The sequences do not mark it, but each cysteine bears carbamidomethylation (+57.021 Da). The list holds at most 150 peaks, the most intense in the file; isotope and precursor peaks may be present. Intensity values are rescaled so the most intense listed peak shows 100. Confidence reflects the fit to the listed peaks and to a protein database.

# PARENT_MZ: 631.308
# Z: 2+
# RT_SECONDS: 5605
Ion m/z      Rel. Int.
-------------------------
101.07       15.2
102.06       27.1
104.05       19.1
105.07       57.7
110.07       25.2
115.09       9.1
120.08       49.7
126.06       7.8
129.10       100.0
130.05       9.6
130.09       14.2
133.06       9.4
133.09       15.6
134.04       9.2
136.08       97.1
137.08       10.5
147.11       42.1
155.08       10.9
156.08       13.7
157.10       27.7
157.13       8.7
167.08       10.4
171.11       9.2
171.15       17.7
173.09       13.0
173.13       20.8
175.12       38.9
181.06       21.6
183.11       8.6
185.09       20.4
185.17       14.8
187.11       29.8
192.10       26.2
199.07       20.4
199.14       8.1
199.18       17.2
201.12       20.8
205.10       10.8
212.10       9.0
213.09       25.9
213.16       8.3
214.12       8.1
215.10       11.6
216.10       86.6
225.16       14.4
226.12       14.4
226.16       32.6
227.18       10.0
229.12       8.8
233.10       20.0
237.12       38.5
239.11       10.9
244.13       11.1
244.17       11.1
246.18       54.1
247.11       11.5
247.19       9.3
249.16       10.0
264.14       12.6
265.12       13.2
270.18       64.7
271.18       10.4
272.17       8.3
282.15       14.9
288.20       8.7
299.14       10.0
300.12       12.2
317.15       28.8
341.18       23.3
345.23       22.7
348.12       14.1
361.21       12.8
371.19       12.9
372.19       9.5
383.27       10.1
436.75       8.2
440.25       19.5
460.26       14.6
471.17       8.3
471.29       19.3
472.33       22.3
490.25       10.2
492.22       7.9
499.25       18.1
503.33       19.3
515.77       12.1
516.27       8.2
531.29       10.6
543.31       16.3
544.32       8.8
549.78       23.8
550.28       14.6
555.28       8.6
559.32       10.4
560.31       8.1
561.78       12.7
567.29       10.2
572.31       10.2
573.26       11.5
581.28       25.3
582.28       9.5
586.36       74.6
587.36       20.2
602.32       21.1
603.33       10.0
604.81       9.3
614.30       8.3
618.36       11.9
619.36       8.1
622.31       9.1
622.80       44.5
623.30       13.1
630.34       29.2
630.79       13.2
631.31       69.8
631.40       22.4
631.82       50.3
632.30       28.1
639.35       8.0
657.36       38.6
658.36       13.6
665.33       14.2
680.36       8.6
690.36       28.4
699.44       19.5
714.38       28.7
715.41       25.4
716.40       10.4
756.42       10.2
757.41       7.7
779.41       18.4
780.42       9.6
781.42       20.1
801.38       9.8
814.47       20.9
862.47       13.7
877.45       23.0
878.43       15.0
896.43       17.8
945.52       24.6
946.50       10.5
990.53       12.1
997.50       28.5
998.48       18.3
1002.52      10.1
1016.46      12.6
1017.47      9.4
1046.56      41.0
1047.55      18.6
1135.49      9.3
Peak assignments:
y1 +R	175.12
y4 +KLS	503.33
y5 +D	618.36
y6 +Y	781.42
y7 +D	896.43
y8 +T	997.50
y8^2+	499.25
y9^2+ +T	549.78
b2 +YT	265.12
y7-H2O	878.43
y8-H2O^2+	490.25
b2-H2O	247.11
b8-NH3^2+	492.22
a2	237.12
precursor-H2O^2+	622.31
precursor-NH3^2+	622.80
precursor^2+	631.31
Y immonium	136.08
Y immonium M+1	137.08
y9^2+ M+1	550.28
y5 M+1	619.36
precursor-NH3^2+ M+1	623.30
Peptide: YTTDYDKLSR
Probability: 99%
Other possibilities: none in contention
Modified residues: none
Elemental formula: C55H84N14O20
Matched intensity: 18%
Backbone bonds with an ion: 7 of 9
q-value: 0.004
Protein: Chlorophyll a-b binding protein, chloroplastic (AXG93_3457s1140, A0A176VZD6)
Protein positions: 225-234
Organism: Marchantia polymorpha
Neutral mass: 1260.601 Da
Likely also present: THPTVEPDEEVNPDLAK, 3+, precursor 630.98. Ions: y1 147.11, b2 239.11, y5 543.31, y6 657.36, b6 665.33, y7 756.42, b10 1135.49

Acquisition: The sample was obtained from Marchantia polymorpha. Streptavidin or Myc-Trap pulldown, on-bead trypsin digestion, stage-tip desalting; nanoLC C18 (EASY-nLC) coupled to Q Exactive (Plus), DDA Top10/Top15 HCD. The proteins were cleaved with trypsin. The instrument in this experiment was Q Exactive; ions were fragmented by HCD.